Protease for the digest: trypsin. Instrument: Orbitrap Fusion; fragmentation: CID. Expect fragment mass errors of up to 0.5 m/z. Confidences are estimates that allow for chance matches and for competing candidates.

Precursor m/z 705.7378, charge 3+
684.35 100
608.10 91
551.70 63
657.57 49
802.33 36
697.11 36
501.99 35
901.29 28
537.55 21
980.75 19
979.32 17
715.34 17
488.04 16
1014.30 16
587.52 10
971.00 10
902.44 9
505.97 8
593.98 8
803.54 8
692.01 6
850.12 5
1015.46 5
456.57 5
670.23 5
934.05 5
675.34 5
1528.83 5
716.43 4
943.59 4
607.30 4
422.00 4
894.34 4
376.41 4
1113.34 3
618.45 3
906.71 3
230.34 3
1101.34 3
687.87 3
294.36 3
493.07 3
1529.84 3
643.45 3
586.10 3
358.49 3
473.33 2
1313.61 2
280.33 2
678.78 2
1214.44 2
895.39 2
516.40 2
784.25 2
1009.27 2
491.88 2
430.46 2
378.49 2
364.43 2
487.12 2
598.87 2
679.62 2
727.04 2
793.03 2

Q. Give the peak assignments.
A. y6 = 715.34; y7 +S = 802.33; y8 +V = 901.29; y9 +L = 1014.30; y10 +V = 1113.34; y14 = 1528.83; b1 +(+229.16)-K(+229.16) = 587.52; b1^2 = 294.36; b2 +P = 684.35; b5^2 +ASC(+57.02) = 501.99; b6^2 +V = 551.70; b7^2 +L = 608.10; b8 +V = 1313.61; b8^2 = 657.57; b12^2 = 850.12; b13^2 +L = 906.71; b14^2 +E = 971.00; b9-H2O^2 = 692.01; y8 M+1 = 902.44; y9 M+1 = 1015.46; y14 M+1 = 1529.84

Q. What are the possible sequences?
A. (+229.16)-K(+229.16)PASC(+57.02)VLVSPSNLER (prob. 0.99)

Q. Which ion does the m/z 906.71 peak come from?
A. The peak at m/z 906.71 is the ion b13^2, which here means the first 13 residues (KPASCVLVSPSNL), charge 2+.

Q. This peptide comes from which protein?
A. Zinc finger protein 462 (ZNF462, Q96JM2), residues 1243 to 1257.

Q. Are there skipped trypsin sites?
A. None present.

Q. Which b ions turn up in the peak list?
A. b1, b2, b5, b6, b7, b8, b12, b13 and b14.